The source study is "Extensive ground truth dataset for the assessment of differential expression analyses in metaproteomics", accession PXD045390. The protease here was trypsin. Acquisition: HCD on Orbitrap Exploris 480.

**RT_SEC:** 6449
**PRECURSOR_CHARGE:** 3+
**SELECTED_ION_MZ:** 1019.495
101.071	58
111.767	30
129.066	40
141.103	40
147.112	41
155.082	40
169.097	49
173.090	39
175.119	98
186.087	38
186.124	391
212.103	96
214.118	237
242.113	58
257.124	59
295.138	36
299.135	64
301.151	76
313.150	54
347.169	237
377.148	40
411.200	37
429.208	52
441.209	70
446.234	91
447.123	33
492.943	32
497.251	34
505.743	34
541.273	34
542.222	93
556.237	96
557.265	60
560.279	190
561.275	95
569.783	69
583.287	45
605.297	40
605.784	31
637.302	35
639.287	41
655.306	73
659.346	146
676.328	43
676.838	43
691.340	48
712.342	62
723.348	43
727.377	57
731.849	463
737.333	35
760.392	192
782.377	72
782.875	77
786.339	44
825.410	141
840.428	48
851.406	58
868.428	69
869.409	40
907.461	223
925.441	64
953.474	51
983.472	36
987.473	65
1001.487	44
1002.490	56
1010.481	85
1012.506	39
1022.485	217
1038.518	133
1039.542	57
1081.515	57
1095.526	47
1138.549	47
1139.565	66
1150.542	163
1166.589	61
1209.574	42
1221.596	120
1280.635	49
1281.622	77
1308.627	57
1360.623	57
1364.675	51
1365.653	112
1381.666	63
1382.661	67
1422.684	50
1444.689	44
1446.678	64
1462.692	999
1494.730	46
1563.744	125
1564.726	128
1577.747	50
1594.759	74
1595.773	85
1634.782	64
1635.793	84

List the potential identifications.
NVPNSAGDLGLGAGAGAATPGSAQDFTVNVGDR (near certain, 99%)

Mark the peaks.
- 101.07: imm. Q
- 129.07: internal AG
- 155.08: internal PG
- 173.09: internal AT
- 175.12: y1
- 186.09: internal GAG
- 186.12: a2
- 212.10: internal PN
- 214.12: b2
- 242.11: internal PGS
- 257.12: internal GAGA
- 299.14: internal PNS
- 301.15: internal GAAT
- 313.15: internal PGSA
- 347.17: y3
- 429.21: y4-NH3
- 441.21: internal PGSAQ
- 446.23: y4
- 542.22: internal PNSAGD
- 556.24: internal PGSAQD
- 560.28: y5
- 583.29: b6
- 659.35: y6
- 723.35: y14-NH3^2+
- 731.85: y14^2+
- 737.33: b8-H2O
- 760.39: y7
- 782.38: y15^2+
- 782.88: y15^2+ 13C
- 851.41: b9-NH3
- 868.43: b9
- 907.46: y8
- 925.44: b10
- 1022.49: y9
- 1038.52: b11
- 1095.53: b12
- 1150.54: y10
- 1166.59: b13
- 1221.60: y11
- 1308.63: y12
- 1364.68: y30-H2O^2+
- 1365.65: y13
- 1422.68: b17
- 1444.69: y14-H2O
- 1462.69: y14
- 1563.74: y15
- 1577.75: b19-NH3
- 1594.76: b19
- 1595.77: b19 13C
- 1634.78: y16
- 1635.79: y16 13C

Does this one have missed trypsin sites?
No missed cleavages.